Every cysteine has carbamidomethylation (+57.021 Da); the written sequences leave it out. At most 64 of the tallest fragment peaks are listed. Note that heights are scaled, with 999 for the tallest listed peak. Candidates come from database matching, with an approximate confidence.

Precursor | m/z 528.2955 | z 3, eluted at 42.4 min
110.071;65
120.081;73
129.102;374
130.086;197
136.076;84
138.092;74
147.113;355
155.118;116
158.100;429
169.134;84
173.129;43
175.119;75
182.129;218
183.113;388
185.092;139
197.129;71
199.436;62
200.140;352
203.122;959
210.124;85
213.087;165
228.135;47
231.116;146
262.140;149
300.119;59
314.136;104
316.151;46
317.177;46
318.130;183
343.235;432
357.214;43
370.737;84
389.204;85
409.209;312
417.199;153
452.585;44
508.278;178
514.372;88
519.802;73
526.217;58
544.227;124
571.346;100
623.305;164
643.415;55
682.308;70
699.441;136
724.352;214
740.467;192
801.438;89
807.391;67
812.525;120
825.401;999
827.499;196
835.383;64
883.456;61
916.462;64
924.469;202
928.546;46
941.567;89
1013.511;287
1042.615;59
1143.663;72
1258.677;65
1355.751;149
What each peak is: 147.113 = y1 +K, 343.235 = y3 +PV, 571.346 = y5 +LD, 699.441 = y6 +K, 812.525 = y7 +I, 941.567 = y8 +E, 1042.615 = y9 +T, 1143.663 = y10 +T, 1355.751 = y12 +PD, 452.585 = y12+++, 228.135 = b2 +QV, 129.102 = y1-H2O, 130.086 = y1-NH3, 210.124 = b2-H2O, 200.140 = a2, 300.119 = internal-DTT-H2O, 314.136 = internal-PDT, 318.130 = internal-DTT, 357.214 = internal-KLD, 544.227 = internal-PDTTE
Proposed sequence: QVPDTTEIKLDPVK
ID confidence: 0.99
Modified residues: none; Molecular formula: C70H119N17O24; Theoretical neutral mass: 1581.8614 Da; Precursor mass error: +2.1 ppm; Cleavages seen: 9 of 13; From protein: Electron transfer flavoprotein subunit beta (etfB, A0A0B7GYW9); Stretches of unproven order: Q1-V2, P3-D4, L10-D11, P12-V13
Another precursor seems to contribute: MVTTDVFDK (2+), giving 231.116 = b2, 262.140 = y2, 409.209 = y3, 508.278 = y4, 623.305 = y5, 724.352 = y6, 825.401 = y7, 924.469 = y8

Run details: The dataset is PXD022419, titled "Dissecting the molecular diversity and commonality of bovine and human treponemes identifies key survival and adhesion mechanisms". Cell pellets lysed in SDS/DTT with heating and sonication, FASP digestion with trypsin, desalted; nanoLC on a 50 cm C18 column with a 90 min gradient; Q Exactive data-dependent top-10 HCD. Sample details: organism: Treponema phagedenis; material: cell pellet. The digest was prepared with trypsin. Note that the instrument was Q Exactive.